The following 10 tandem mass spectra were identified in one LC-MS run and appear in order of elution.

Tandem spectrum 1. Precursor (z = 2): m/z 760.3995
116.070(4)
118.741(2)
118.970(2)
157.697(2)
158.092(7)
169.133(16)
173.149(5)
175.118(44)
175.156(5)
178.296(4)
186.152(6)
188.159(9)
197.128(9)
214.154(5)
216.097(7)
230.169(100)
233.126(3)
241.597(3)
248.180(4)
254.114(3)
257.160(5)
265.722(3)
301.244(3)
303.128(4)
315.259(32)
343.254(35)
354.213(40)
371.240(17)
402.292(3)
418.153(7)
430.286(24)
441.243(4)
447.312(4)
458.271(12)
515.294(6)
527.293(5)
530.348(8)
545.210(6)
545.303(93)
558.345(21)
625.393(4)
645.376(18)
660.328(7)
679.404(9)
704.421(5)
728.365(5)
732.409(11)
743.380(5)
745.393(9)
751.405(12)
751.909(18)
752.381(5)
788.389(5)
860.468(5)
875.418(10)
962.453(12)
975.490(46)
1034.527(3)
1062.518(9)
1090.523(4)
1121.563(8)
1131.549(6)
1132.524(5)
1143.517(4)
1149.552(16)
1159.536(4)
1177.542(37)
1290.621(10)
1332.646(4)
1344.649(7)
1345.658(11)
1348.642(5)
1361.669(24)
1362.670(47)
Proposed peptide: (tmt)-LSQSSQDSSPVR 99%
Molecular formula: C59[13C]4H107N18[15N]O24; Calculated mass: 1518.7841 Da; Backbone bonds with an ion: 10 of 11; Residues the ladder does not order: P10-V11
Fragment assignments: [(230.169, "cleaved tag"), (545.303, "y5"), (975.490, "b7"), (175.118, "y1"), (354.213, "y3-NH3"), (1177.542, "y11"), (343.254, "b1"), (315.259, "a1"), (430.286, "b2"), (558.345, "b3"), (645.376, "b4"), (371.240, "y3"), (1149.552, "b9"), (169.133, "internal-PV-CO"), (458.271, "y4"), (962.453, "y9"), (732.409, "b5"), (875.418, "y8"), (197.128, "internal-PV"), (1062.518, "b8"), (1121.563, "a9"), (530.348, "a3"), (158.092, "y1-NH3"), (660.328, "y6"), (418.153, "internal-SSQD"), (216.097, "internal-SQ"), (1131.549, "b9-H2O"), (1132.524, "b9-NH3"), (257.160, "y2-NH3"), (527.293, "y5-H2O"), (860.468, "b6"), (788.389, "y7"), (1159.536, "y11-H2O"), (441.243, "y4-NH3"), (1090.523, "y10"), (303.128, "internal-SQS"), (402.292, "a2"), (1034.527, "a8")]

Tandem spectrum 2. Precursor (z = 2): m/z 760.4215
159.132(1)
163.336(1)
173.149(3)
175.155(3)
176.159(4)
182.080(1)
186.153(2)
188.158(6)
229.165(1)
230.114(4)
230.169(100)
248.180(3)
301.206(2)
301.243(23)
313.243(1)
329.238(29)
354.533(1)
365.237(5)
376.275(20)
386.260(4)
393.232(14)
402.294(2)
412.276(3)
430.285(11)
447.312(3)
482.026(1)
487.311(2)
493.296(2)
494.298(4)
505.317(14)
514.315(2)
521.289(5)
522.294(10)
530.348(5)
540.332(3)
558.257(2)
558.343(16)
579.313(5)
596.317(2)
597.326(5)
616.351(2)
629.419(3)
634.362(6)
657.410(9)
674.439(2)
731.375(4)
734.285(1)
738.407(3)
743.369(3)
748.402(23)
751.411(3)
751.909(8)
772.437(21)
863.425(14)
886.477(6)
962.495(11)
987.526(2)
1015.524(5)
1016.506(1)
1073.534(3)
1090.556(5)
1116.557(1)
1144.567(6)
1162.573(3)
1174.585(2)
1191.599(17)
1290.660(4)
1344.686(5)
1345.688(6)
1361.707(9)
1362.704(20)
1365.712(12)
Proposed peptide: (tmt)-VTQVDNEEK(tmt) 99%
Molecular formula: C59[13C]8H112N14[15N]2O23; Calculated mass: 1518.8295 Da; Backbone bonds with an ion: 8 of 8; Protein match: Nuclear envelope integral membrane protein 1 (Nemp1, Q6ZQE4); Protein's organism: Mus musculus; Residues the ladder does not order: none
Fragment assignments: [(230.169, "cleaved tag"), (329.238, "b1"), (301.243, "a1"), (748.402, "y4"), (772.437, "b5"), (376.275, "y1"), (1191.599, "y8"), (558.343, "b3"), (505.317, "y2"), (863.425, "y5"), (430.285, "b2"), (962.495, "y6"), (657.410, "b4"), (751.909, "prec-NH3²⁺"), (886.477, "b6"), (1144.567, "b8"), (634.362, "y3"), (1015.524, "b7"), (530.348, "a3"), (1090.556, "y7"), (230.114, "internal-TQ"), (731.375, "y4-NH3"), (1073.534, "y7-NH3"), (751.411, "prec-H2O²⁺"), (540.332, "b3-H2O"), (412.276, "b2-H2O"), (629.419, "a4"), (987.526, "a7"), (487.311, "y2-H2O"), (616.351, "y3-H2O"), (1174.585, "y8-NH3"), (402.294, "a2")]

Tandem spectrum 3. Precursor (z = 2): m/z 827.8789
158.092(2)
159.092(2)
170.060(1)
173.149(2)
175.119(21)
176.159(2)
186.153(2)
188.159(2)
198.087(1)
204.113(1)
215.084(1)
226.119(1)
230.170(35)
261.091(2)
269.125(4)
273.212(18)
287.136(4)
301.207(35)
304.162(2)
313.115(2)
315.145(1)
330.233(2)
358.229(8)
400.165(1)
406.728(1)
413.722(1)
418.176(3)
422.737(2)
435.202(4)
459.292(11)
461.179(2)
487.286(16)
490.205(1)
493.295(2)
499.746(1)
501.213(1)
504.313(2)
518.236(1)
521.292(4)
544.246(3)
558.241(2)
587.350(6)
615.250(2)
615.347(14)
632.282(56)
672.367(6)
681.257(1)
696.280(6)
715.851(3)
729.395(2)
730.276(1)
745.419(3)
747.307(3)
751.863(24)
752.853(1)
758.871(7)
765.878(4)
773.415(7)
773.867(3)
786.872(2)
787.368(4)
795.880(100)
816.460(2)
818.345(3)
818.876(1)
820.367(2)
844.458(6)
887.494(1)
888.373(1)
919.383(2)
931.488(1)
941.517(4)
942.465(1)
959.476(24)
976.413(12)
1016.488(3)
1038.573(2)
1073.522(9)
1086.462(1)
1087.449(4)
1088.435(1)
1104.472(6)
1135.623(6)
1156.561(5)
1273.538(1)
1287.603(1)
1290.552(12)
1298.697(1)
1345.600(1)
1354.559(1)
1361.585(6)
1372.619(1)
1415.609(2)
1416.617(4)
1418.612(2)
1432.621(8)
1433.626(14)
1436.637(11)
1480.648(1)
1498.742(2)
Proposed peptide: (tmt)-AWQGTADGGM(ox)MER 99%
Molecular formula: C65[13C]4H108N19[15N]O23S2; Calculated mass: 1653.7442 Da; Backbone bonds with an ion: 11 of 12; Protein match: Scaffold attachment factor B1 (Safb, D3YXK2); Protein's organism: Mus musculus; Residues the ladder does not order: none
Fragment assignments: [(795.880, "prec-CH4SO²⁺"), (632.282, "y6-CH4SO"), (301.207, "b1"), (230.170, "cleaved tag"), (959.476, "b7"), (175.119, "y1"), (273.212, "a1"), (487.286, "b2"), (615.347, "b3"), (1290.552, "y12-CH4SO"), (976.413, "y10-CH4SO"), (459.292, "a2"), (1073.522, "b9"), (773.415, "b5"), (587.350, "a3"), (1104.472, "y11-CH4SO"), (672.367, "b4"), (696.280, "y6"), (844.458, "b6"), (1156.561, "b10-CH4SO"), (435.202, "y3"), (287.136, "y2-NH3"), (745.419, "a5"), (418.176, "y3-NH3"), (818.345, "y8-CH4SO"), (747.307, "y7-CH4SO"), (159.092, "imm W"), (158.092, "y1-NH3"), (304.162, "y2"), (816.460, "a6"), (818.876, "prec-H2O²⁺"), (1287.603, "b11-CH4SO"), (931.488, "a7"), (518.236, "y4-CH4SO"), (1354.559, "y12"), (1480.648, "b12")]

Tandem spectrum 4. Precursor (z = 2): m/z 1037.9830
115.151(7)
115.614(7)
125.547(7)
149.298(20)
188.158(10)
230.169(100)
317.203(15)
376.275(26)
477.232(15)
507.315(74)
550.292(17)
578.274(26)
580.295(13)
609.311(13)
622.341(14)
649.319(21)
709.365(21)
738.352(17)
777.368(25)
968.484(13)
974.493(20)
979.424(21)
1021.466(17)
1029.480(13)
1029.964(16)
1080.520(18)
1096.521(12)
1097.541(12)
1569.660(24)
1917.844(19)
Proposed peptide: (tmt)-SC(cam)TAQSDQGAMSDMK(tmt) 99%
Molecular formula: C76[13C]8H141N21[15N]2O31S3; Calculated mass: 2073.9535 Da; Backbone bonds with an ion: 11 of 14; Protein match: Reversion-inducing cysteine-rich protein with Kazal motifs (Reck, Q9Z0J1); Protein's organism: Mus musculus; Residues the ladder does not order: S6-D7, G9-M11
Fragment assignments: [(230.169, "cleaved tag"), (507.315, "y2"), (376.275, "y1"), (578.274, "b3"), (777.368, "b5"), (979.424, "b7"), (709.365, "y4"), (649.319, "b4"), (550.292, "a3"), (477.232, "b2"), (317.203, "b1"), (622.341, "y3"), (1029.480, "prec-NH3²⁺"), (968.484, "y7"), (1096.521, "y8")]

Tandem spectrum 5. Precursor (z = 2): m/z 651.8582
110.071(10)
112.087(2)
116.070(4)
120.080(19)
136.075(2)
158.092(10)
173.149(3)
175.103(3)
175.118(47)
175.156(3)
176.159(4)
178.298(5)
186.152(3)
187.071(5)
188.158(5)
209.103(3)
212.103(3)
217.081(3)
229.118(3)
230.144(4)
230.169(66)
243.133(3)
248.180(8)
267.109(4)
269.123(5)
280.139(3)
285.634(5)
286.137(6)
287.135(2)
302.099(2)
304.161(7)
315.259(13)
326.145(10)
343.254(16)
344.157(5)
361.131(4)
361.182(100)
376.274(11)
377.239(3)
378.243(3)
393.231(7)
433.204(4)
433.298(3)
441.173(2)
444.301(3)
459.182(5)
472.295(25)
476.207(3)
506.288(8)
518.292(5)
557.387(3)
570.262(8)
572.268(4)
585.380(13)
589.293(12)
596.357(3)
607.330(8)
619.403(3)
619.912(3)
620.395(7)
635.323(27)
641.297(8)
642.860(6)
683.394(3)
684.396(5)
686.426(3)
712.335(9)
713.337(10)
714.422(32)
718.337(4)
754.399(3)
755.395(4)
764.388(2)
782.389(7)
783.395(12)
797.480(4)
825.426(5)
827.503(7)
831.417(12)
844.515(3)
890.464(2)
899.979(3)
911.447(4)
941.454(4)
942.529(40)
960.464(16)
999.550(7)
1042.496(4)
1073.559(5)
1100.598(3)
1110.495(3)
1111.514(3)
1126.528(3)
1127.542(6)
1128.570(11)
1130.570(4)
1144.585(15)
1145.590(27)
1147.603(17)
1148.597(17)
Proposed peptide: (tmt)-IELELDGER 99%
Molecular formula: C53[13C]4H96N13[15N]O20; Calculated mass: 1301.7030 Da; Backbone bonds with an ion: 8 of 8; Protein match: Diacylglycerol kinase epsilon (Dgke, Q9R1C6); Protein's organism: Mus musculus; Residues the ladder does not order: none
Fragment assignments: [(361.182, "y3"), (230.169, "cleaved tag"), (175.118, "y1"), (942.529, "b6"), (714.422, "b4"), (472.295, "b2"), (343.254, "b1"), (960.464, "y8"), (585.380, "b3"), (315.259, "a1"), (589.293, "y5"), (831.417, "y7"), (158.092, "y1-NH3"), (999.550, "b7"), (827.503, "b5"), (304.161, "y2"), (286.137, "internal-LDG"), (344.157, "y3-NH3"), (187.071, "internal-GE"), (459.182, "y4-NH3"), (572.268, "y5-NH3"), (718.337, "y6"), (686.426, "a4"), (557.387, "a3"), (476.207, "y4"), (444.301, "a2"), (243.133, "internal-EL"), (229.118, "internal-LD"), (302.099, "internal-DGE"), (287.135, "y2-NH3"), (112.087, "imm R-NH3")]
Apparently also in the isolation window: (tmt)-FEEFQTDLAAHEER (3+), giving y3 433.204, y4 570.262, b3 635.323, y5 641.297, y6 712.335, b4 782.389, b7 1126.528

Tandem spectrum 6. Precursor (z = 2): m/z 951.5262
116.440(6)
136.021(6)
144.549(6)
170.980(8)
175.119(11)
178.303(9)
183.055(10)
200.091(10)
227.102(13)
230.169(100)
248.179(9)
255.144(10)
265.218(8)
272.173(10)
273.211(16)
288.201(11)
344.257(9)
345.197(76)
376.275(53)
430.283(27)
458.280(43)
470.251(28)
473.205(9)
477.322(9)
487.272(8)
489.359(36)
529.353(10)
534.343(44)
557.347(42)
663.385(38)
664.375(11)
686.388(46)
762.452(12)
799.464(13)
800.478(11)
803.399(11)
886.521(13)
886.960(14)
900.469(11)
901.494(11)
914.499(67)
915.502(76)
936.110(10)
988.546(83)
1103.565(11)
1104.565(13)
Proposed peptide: (tmt)-DLVELDPEVEGTK(tmt) 99%
Molecular formula: C78[13C]8H142N16[15N]2O29; Calculated mass: 1901.0399 Da; Backbone bonds with an ion: 11 of 12; Residues the ladder does not order: P7-E8
Fragment assignments: [(230.169, "cleaved tag"), (988.546, "y7"), (915.502, "b6+i"), (345.197, "b1"), (914.499, "b6"), (376.275, "y1"), (686.388, "b4"), (534.343, "y3"), (458.280, "b2"), (557.347, "b3"), (663.385, "y4"), (430.283, "a2"), (1104.565, "y8+i"), (227.102, "internal-PE"), (762.452, "y5"), (1103.565, "y8"), (529.353, "a3"), (477.322, "y2")]

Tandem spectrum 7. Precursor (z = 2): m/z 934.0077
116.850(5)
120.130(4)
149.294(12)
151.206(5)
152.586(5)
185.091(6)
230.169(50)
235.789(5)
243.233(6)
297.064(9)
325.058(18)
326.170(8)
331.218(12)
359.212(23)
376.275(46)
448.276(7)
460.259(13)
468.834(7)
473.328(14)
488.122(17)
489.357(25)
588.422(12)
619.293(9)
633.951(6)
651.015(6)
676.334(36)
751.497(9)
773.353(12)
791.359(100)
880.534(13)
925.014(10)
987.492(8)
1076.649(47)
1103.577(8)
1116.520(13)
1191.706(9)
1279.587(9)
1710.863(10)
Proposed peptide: (tmt)-ETTDDPVEYVLK(tmt) 99%
Molecular formula: C78[13C]8H137N15[15N]2O28; Calculated mass: 1866.0028 Da; Backbone bonds with an ion: 9 of 11; Protein match: Hydroxylysine kinase (Hykk, Q5U5V2); Protein's organism: Mus musculus; Residues the ladder does not order: T3-D4, P6-V7
Fragment assignments: [(791.359, "b5"), (230.169, "cleaved tag"), (1076.649, "y7"), (376.275, "y1"), (676.334, "b4"), (489.357, "y2"), (359.212, "b1"), (460.259, "b2"), (880.534, "y5"), (1116.520, "b8"), (773.353, "b5-H2O"), (331.218, "a1"), (588.422, "y3"), (925.014, "prec-H2O²⁺"), (1279.587, "b9"), (751.497, "y4"), (326.170, "internal-PVE"), (987.492, "b7")]

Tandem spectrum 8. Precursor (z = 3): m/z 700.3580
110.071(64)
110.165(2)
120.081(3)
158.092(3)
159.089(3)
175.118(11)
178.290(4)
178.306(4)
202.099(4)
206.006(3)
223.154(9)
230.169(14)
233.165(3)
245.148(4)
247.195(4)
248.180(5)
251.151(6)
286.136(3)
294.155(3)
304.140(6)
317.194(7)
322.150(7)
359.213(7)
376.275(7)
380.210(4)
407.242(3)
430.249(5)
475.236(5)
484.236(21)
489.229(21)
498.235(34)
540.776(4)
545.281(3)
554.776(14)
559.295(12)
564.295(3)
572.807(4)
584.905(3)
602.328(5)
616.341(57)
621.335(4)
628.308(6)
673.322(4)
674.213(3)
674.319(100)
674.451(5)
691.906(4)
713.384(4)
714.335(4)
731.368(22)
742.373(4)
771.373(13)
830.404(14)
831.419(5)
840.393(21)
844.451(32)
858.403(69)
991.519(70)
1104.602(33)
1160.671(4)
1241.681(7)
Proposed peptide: (tmt)-EAEDPSHLFLDGLEAAR 99%
Molecular formula: C89[13C]4H144N23[15N]O31; Calculated mass: 2098.0534 Da; Backbone bonds with an ion: 13 of 16; Protein match: Zinc finger protein 462 (Zfp462, B1AWL5); Protein's organism: Mus musculus; Residues the ladder does not order: G12-E14
Fragment assignments: [(674.319, "b4"), (991.519, "y9"), (858.403, "b6"), (110.071, "imm H"), (616.341, "y6"), (498.235, "b7²⁺"), (1104.602, "y10"), (844.451, "y8"), (731.368, "y7"), (489.229, "b7-H2O²⁺"), (840.393, "b6-H2O"), (554.776, "b8²⁺"), (230.169, "cleaved tag"), (830.404, "a6"), (771.373, "b5"), (559.295, "b3"), (175.118, "y1"), (223.154, "internal-HL-CO"), (317.194, "y3"), (359.213, "b1"), (322.150, "internal-PSH"), (251.151, "internal-HL"), (304.140, "internal-PSH-H2O"), (628.308, "b9²⁺"), (430.249, "b2"), (742.373, "b11²⁺"), (621.335, "y11²⁺"), (714.335, "y7-NH3"), (713.384, "y13²⁺"), (158.092, "y1-NH3"), (120.081, "imm F")]

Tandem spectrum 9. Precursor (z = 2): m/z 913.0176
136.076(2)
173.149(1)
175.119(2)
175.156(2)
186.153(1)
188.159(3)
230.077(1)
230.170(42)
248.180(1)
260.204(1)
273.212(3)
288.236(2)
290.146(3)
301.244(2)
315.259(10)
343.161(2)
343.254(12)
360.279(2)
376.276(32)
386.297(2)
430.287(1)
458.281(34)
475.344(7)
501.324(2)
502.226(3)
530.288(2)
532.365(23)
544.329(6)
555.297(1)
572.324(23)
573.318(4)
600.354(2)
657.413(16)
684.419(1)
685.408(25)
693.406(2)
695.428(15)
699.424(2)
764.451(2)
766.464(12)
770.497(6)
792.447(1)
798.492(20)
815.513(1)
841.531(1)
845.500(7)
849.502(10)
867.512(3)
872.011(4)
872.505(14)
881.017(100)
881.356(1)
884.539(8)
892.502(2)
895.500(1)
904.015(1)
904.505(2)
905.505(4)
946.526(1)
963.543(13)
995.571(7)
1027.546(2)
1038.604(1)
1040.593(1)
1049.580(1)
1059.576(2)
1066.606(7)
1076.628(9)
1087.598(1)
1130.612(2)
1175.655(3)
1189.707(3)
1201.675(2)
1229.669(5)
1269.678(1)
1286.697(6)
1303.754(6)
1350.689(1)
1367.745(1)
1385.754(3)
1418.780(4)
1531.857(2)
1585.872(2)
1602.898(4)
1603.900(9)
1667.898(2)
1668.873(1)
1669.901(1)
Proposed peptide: (tmt)-LDNLLNM(ox)AYGVK(tmt) 99%
Molecular formula: C76[13C]8H139N17[15N]2O23S; Calculated mass: 1824.0221 Da; Backbone bonds with an ion: 10 of 11; Residues the ladder does not order: N6-M7
Fragment assignments: [(881.017, "prec-CH4SO²⁺"), (230.170, "cleaved tag"), (458.281, "b2"), (376.276, "y1"), (685.408, "b4"), (572.324, "b3"), (532.365, "y3"), (798.492, "b5"), (657.413, "a4"), (695.428, "y4"), (963.543, "y7-CH4SO"), (766.464, "y5"), (343.254, "b1"), (849.502, "y6-CH4SO"), (315.259, "a1"), (1076.628, "y8-CH4SO"), (1066.606, "b8-CH4SO"), (995.571, "b7-CH4SO"), (475.344, "y2"), (1303.754, "y10-CH4SO"), (544.329, "a3"), (1286.697, "b10-CH4SO"), (770.497, "a5"), (1229.669, "b9-CH4SO"), (1418.780, "y11-CH4SO"), (1385.754, "b11-CH4SO"), (1189.707, "y9-CH4SO"), (1059.576, "b7"), (1130.612, "b8"), (1027.546, "y7"), (904.505, "prec-NH3²⁺"), (343.161, "internal-DNL"), (136.076, "imm Y"), (555.297, "b3-NH3"), (895.500, "b6-NH3"), (904.015, "prec-H2O²⁺"), (1367.745, "y10"), (430.287, "a2"), (1350.689, "b10")]

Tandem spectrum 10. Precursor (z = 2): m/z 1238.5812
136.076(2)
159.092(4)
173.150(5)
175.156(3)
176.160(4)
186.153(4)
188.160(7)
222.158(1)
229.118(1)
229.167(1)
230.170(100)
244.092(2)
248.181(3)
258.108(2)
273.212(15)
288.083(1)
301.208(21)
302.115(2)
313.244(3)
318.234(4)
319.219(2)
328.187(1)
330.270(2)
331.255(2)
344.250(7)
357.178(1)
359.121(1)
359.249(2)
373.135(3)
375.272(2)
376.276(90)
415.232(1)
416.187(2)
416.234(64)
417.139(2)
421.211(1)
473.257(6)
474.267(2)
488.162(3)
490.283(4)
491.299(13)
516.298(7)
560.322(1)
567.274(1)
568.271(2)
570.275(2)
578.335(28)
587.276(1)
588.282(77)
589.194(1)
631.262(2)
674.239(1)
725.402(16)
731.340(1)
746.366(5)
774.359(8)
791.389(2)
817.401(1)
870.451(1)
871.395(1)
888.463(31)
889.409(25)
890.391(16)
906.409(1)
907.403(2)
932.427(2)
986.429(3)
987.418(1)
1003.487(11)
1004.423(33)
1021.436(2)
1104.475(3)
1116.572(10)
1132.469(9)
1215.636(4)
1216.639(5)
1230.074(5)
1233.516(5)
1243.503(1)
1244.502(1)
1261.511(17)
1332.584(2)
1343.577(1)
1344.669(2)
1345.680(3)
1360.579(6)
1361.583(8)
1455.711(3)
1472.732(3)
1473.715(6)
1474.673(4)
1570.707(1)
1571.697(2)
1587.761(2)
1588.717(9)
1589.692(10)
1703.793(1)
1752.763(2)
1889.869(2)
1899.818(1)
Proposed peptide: (tmt)-ADGDWDDQEVLDYFSDK(tmt) 99%
Molecular formula: C104[13C]8H160N22[15N]2O39; Calculated mass: 2475.1484 Da; Backbone bonds with an ion: 16 of 16; Protein match: Bcl-2-associated transcription factor 1 (Bclaf1, Q8K019); Protein's organism: Mus musculus; Residues the ladder does not order: none
Fragment assignments: [(230.170, "cleaved tag"), (376.276, "y1"), (588.282, "b4"), (416.234, "b2"), (1004.423, "b7"), (888.463, "y5"), (578.335, "y3"), (301.208, "b1"), (1261.511, "b9"), (725.402, "y4"), (273.212, "a1"), (491.299, "y2"), (1003.487, "y6"), (1116.572, "y7"), (1588.717, "b12"), (1132.469, "b8"), (774.359, "b5"), (1361.583, "b10+i"), (1360.579, "b10"), (473.257, "b3"), (1233.516, "a9"), (1216.639, "y8+i"), (1230.074, "prec-NH3²⁺"), (746.366, "a5"), (1215.636, "y8"), (159.092, "imm W"), (373.135, "internal-DQE"), (1455.711, "y10-NH3"), (1472.732, "y10"), (1345.680, "y9+i"), (1104.475, "a8"), (488.162, "internal-DDQE"), (474.267, "y2-NH3"), (1344.669, "y9"), (570.275, "b4-H2O"), (359.249, "y1-NH3"), (1571.697, "b12-NH3"), (258.108, "internal-QE"), (1587.761, "y11"), (136.076, "imm Y"), (1332.584, "a10"), (244.092, "internal-DQ"), (302.115, "internal-DW"), (417.139, "internal-DWD"), (328.187, "internal-VLD"), (1244.502, "b9-NH3"), (229.118, "internal-EV"), (1243.503, "b9-H2O"), (357.178, "internal-QEV"), (359.121, "internal-DDQ"), (870.451, "y5-H2O"), (560.322, "y3-H2O"), (1570.707, "b12-H2O"), (871.395, "b6-H2O"), (288.083, "internal-DGD"), (1343.577, "b10-NH3")]

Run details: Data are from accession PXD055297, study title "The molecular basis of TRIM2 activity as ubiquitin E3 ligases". The study's record names Homo sapiens and Mus musculus. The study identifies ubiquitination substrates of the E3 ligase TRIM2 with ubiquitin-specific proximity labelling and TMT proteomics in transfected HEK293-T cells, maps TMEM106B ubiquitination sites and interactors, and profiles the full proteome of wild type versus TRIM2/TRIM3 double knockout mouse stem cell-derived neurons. The sample: method: TMT isobaric labelling, high pH reversed-phase fractionation, nanoLC-MS/MS DDA; fraction: fraction 7. Digest: trypsin. Tandem mass spectra were obtained by HCD.